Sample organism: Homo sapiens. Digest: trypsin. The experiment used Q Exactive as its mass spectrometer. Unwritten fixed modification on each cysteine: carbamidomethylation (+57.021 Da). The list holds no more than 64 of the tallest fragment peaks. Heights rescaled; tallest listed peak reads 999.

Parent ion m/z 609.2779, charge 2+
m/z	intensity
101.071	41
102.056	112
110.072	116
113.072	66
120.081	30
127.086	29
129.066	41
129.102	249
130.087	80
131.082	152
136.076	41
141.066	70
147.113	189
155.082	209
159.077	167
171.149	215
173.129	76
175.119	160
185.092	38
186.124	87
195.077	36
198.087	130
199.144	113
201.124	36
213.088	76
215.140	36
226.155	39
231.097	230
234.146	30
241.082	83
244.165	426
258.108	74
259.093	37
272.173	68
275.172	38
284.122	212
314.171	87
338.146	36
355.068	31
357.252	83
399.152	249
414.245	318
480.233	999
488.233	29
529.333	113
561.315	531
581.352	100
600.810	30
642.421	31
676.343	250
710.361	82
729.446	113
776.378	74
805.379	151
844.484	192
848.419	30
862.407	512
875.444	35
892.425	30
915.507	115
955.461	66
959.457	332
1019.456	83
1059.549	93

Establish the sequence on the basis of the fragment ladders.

For the precursor at m/z 609.2779 in charge state 2+, the neutral mass is 1216.541 Da.

y series, read from the C-terminus, beginning at water plus a proton (19.018):
y1 175.119: +156.101 = R
y? 414.245: +239.126 = residues left unassigned
y? 561.315: +147.070 = F
y? 676.343: +115.028 = D
y? 805.379: +129.036 = E
y? 862.407: +57.028 = G
y? 959.457: +97.050 = P
From the final y ion to the full peptide (MH+): 258.09 = perhaps E + E

So far the sequence reads <gap 258.09>PGEDF<gap 239.126>R, with masses in place of the unread parts.

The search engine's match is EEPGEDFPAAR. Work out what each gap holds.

258.09 = EE (calculated 258.085)
239.126 = PAA (calculated 239.127)
Whole peptide: calculated 1216.536 Da, measured 1216.541.

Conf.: confident
Peak annotations: {"102.06": "a1", "120.08": "imm. F", "127.09": "internal-PG-CO", "155.08": "internal-PG", "175.12": "y1", "231.10": "a2", "241.08": "b2-H2O", "259.09": "b2", "284.12": "internal-EPG", "399.15": "internal-PGED", "414.25": "y4", "480.23": "y9++", "561.32": "y5", "676.34": "y6", "805.38": "y7", "862.41": "y8", "959.46": "y9"}